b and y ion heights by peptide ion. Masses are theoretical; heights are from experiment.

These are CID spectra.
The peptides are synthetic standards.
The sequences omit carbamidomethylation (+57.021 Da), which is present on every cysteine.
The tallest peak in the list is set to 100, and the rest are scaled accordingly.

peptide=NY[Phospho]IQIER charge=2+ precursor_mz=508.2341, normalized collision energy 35
m/z: 175.119; Int: 6 (y1)
m/z: 304.162; Int: 20 (y2)
m/z: 329.698; Int: 19 (y5^2)
m/z: 358.080; Int: 75 (b2)
m/z: 417.246; Int: 30 (y3)
m/z: 451.213; Int: 1 (y6^2)
m/z: 471.164; Int: 26 (b3)
m/z: 545.304; Int: 39 (y4)
m/z: 599.223; Int: 16 (b4)
m/z: 658.388; Int: 100 (y5)
m/z: 712.307; Int: 11 (b5)
m/z: 841.349; Int: 5 (b6)
m/z: 901.418; Int: 6 (y6)

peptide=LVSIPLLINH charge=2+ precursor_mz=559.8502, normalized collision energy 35
m/z: 213.160; Int: 19 (b2)
m/z: 300.192; Int: 10 (b3)
m/z: 305.190; Int: 1 (y5^2)
m/z: 353.716; Int: 11 (y6^2)
m/z: 383.204; Int: 8 (y3)
m/z: 410.258; Int: 9 (y7^2)
m/z: 413.276; Int: 20 (b4)
m/z: 453.774; Int: 44 (y8^2)
m/z: 496.288; Int: 10 (y4)
m/z: 503.308; Int: 24 (y9^2)
m/z: 510.329; Int: 10 (b5)
m/z: 623.413; Int: 5 (b6)
m/z: 706.425; Int: 100 (y6)
m/z: 736.497; Int: 3 (b7)
m/z: 819.509; Int: 24 (y7)
m/z: 906.541; Int: 81 (y8)
m/z: 1005.609; Int: 3 (y9)

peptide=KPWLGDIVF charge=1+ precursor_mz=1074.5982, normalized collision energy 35
m/z: 412.234; Int: 4 (b3)
m/z: 525.318; Int: 10 (b4)
m/z: 582.340; Int: 3 (b5)
m/z: 663.371; Int: 5 (y6)
m/z: 697.367; Int: 22 (b6)
m/z: 810.451; Int: 49 (b7)
m/z: 849.451; Int: 16 (y7)
m/z: 909.519; Int: 100 (b8)
m/z: 946.503; Int: 10 (y8)

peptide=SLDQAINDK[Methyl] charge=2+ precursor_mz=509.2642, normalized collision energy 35
m/z: 161.128; Int: 2 (y1)
m/z: 201.123; Int: 25 (b2)
m/z: 276.155; Int: 5 (y2)
m/z: 316.150; Int: 16 (b3)
m/z: 390.198; Int: 35 (y3)
m/z: 409.206; Int: 25 (y7^2)
m/z: 444.209; Int: 13 (b4)
m/z: 465.748; Int: 3 (y8^2)
m/z: 503.282; Int: 34 (y4)
m/z: 515.246; Int: 2 (b5)
m/z: 574.320; Int: 36 (y5)
m/z: 628.330; Int: 14 (b6)
m/z: 702.378; Int: 19 (y6)
m/z: 742.373; Int: 4 (b7)
m/z: 817.405; Int: 100 (y7)
m/z: 857.400; Int: 3 (b8)

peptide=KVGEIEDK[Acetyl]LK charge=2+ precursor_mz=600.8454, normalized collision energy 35
m/z: 228.171; Int: 6 (b2)
m/z: 260.197; Int: 5 (y2)
m/z: 285.192; Int: 1 (b3)
m/z: 386.198; Int: 2 (b7^2)
m/z: 414.235; Int: 6 (b4)
m/z: 430.302; Int: 32 (y3)
m/z: 471.251; Int: 2 (b8^2)
m/z: 487.264; Int: 2 (y8^2)
m/z: 527.319; Int: 10 (b5)
m/z: 527.793; Int: 5 (b9^2)
m/z: 536.798; Int: 3 (y9^2)
m/z: 545.329; Int: 14 (y4)
m/z: 656.361; Int: 9 (b6)
m/z: 674.372; Int: 20 (y5)
m/z: 771.388; Int: 32 (b7)
m/z: 787.456; Int: 31 (y6)
m/z: 916.499; Int: 6 (y7)
m/z: 941.494; Int: 30 (b8)
m/z: 973.520; Int: 100 (y8)
m/z: 1054.578; Int: 33 (b9)
m/z: 1072.589; Int: 60 (y9)

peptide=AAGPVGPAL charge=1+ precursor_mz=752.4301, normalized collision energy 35
m/z: 297.156; Int: 2 (b4)
m/z: 300.192; Int: 8 (y3)
m/z: 357.213; Int: 20 (y4)
m/z: 396.224; Int: 18 (b5)
m/z: 453.246; Int: 44 (b6)
m/z: 550.298; Int: 6 (b7)
m/z: 553.334; Int: 42 (y6)
m/z: 610.356; Int: 100 (y7)
m/z: 621.336; Int: 57 (b8)
m/z: 681.393; Int: 2 (y8)

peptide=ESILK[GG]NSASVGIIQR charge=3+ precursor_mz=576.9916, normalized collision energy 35
m/z: 175.119; Int: 2 (y1)
m/z: 217.082; Int: 1 (b2)
m/z: 265.176; Int: 2 (y4^2)
m/z: 293.687; Int: 2 (y5^2)
m/z: 303.178; Int: 9 (y2)
m/z: 330.166; Int: 4 (b3)
m/z: 343.198; Int: 8 (b5^2)
m/z: 386.737; Int: 10 (y7^2)
m/z: 400.219; Int: 1 (b6^2)
m/z: 416.262; Int: 31 (y3)
m/z: 422.256; Int: 3 (y8^2)
m/z: 443.250; Int: 8 (b4)
m/z: 443.735; Int: 3 (b7^2)
m/z: 465.772; Int: 3 (y9^2)
m/z: 479.254; Int: 6 (b8^2)
m/z: 522.770; Int: 21 (b9^2)
m/z: 529.346; Int: 20 (y4)
m/z: 586.367; Int: 100 (y5)
m/z: 600.815; Int: 5 (b11^2)
m/z: 643.862; Int: 21 (y11^2)
m/z: 657.357; Int: 9 (b12^2)
m/z: 685.436; Int: 15 (y6)
m/z: 700.404; Int: 17 (y12^2)
m/z: 713.899; Int: 5 (b13^2)
m/z: 756.946; Int: 11 (y13^2)
m/z: 772.468; Int: 33 (y7)
m/z: 777.928; Int: 6 (b14^2)
m/z: 799.431; Int: 3 (b6)
m/z: 800.462; Int: 2 (y14^2)
m/z: 843.505; Int: 4 (y8)
m/z: 886.463; Int: 1 (b7)
m/z: 957.500; Int: 2 (b8)
m/z: 1044.580; Int: 2 (y10)

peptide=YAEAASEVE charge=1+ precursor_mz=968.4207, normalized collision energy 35
m/z: 435.187; Int: 2 (b4)
m/z: 463.203; Int: 1 (y4)
m/z: 506.225; Int: 10 (b5)
m/z: 534.241; Int: 3 (y5)
m/z: 593.257; Int: 5 (b6)
m/z: 605.278; Int: 7 (y6)
m/z: 722.299; Int: 37 (b7)
m/z: 734.320; Int: 7 (y7)
m/z: 821.368; Int: 100 (b8)

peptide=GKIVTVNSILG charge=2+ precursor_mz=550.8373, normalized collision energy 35
m/z: 186.124; Int: 12 (b2)
m/z: 189.123; Int: 33 (y2)
m/z: 299.208; Int: 12 (b3)
m/z: 302.207; Int: 2 (y3)
m/z: 389.239; Int: 9 (y4)
m/z: 398.276; Int: 73 (b4)
m/z: 400.237; Int: 1 (b8^2)
m/z: 456.779; Int: 14 (b9^2)
m/z: 499.324; Int: 64 (b5)
m/z: 503.282; Int: 43 (y5)
m/z: 513.321; Int: 93 (b10^2)
m/z: 522.327; Int: 5 (y10^2)
m/z: 598.392; Int: 65 (b6)
m/z: 602.351; Int: 10 (y6)
m/z: 703.398; Int: 53 (y7)
m/z: 712.435; Int: 18 (b7)
m/z: 799.467; Int: 4 (b8)
m/z: 802.467; Int: 8 (y8)
m/z: 912.551; Int: 100 (b9)
m/z: 915.551; Int: 4 (y9)

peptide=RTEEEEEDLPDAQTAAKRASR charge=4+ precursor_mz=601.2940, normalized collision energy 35
m/z: 245.148; Int: 1 (y4^2)
m/z: 387.199; Int: 2 (b3)
m/z: 424.565; Int: 72 (y12^3)
m/z: 430.757; Int: 1 (y8^2)
m/z: 452.188; Int: 3 (b7^2)
m/z: 462.260; Int: 8 (y13^3)
m/z: 494.786; Int: 5 (y9^2)
m/z: 500.602; Int: 3 (y14^3)
m/z: 509.702; Int: 16 (b8^2)
m/z: 516.241; Int: 7 (b4)
m/z: 530.305; Int: 8 (y10^2)
m/z: 543.617; Int: 5 (y15^3)
m/z: 566.244; Int: 7 (b9^2)
m/z: 586.631; Int: 2 (y16^3)
m/z: 587.818; Int: 8 (y11^2)
m/z: 629.645; Int: 1 (y17^3)
m/z: 636.344; Int: 100 (y12^2)
m/z: 645.284; Int: 8 (b5)
m/z: 692.886; Int: 9 (y13^2)
m/z: 715.673; Int: 2 (y19^3)
m/z: 743.352; Int: 1 (b20^3)
m/z: 750.400; Int: 20 (y14^2)
m/z: 759.458; Int: 2 (y7)
m/z: 771.831; Int: 1 (b13^2)
m/z: 774.326; Int: 10 (b6)
m/z: 814.921; Int: 7 (y15^2)
m/z: 879.442; Int: 1 (y16^2)
m/z: 903.369; Int: 3 (b7)
m/z: 1018.396; Int: 26 (b8)
m/z: 1131.480; Int: 9 (b9)